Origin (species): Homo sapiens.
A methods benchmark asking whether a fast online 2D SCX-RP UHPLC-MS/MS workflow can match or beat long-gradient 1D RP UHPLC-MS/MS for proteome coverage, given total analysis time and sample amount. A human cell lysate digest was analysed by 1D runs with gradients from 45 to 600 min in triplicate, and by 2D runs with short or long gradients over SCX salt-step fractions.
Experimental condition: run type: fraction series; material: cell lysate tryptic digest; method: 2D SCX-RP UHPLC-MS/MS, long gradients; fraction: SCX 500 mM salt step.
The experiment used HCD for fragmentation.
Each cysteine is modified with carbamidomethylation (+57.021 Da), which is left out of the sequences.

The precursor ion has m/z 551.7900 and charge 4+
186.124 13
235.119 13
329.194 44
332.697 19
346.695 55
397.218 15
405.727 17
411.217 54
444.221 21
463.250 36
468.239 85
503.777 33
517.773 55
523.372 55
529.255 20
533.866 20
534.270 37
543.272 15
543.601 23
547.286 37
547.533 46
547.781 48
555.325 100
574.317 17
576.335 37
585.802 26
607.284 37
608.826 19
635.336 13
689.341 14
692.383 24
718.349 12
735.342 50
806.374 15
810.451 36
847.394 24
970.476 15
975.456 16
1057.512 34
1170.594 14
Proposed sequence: RALVDHENVISCPHLGASTK (prob. 99%)
Modified residues: only the fixed ones | Elemental formula: C93H154N30O30S | Monoisotopic mass: 2203.1168 Da | Error: +6.4 ppm | Intensity explained: 68% | Observed mass: 2203.131 Da
Labelled peaks:
m/z 235.119: PH internal
m/z 346.695: b6++
m/z 397.218: y8-NH3++
m/z 405.727: y8++
m/z 411.217: b7++
m/z 463.250: y5
m/z 468.239: b8++
m/z 517.773: b9++
m/z 529.255: y10++
m/z 543.601: b14+++
m/z 547.286: precursor-H2O++++
m/z 547.533: precursor-NH3++++
m/z 547.781: precursor-NH3++++ iso1
m/z 555.325: b5
m/z 574.317: b10++
m/z 576.335: y6
m/z 585.802: y11++
m/z 608.826: b11-H2O++
m/z 635.336: y12++
m/z 689.341: b12-NH3++
m/z 692.383: b6
m/z 810.451: y8
m/z 970.476: y9
m/z 1057.512: y10
m/z 1170.594: y11